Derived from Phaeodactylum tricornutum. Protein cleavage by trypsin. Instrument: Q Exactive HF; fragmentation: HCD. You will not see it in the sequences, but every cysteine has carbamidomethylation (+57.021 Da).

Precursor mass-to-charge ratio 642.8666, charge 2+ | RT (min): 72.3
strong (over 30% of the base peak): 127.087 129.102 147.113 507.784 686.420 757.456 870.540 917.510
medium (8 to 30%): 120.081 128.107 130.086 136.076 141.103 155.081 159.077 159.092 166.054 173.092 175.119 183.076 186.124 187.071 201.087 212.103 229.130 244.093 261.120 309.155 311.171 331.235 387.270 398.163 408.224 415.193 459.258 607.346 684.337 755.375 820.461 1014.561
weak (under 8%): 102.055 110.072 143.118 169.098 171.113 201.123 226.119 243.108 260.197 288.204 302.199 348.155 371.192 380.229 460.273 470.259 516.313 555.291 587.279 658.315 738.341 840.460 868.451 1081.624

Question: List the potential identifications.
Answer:
  DAGK[Carbamyl]IAGLEVLR, very likely

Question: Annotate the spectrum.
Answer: 102.055 E immonium, 159.077 a2, 175.119 y1, 187.071 b2, 244.093 b3, 288.204 y2, 371.192 internal-AGLE, 387.270 y3, 398.163 b4-NH3, 415.193 b4, 516.313 y4, 686.420 y6, 757.456 y7, 870.540 y8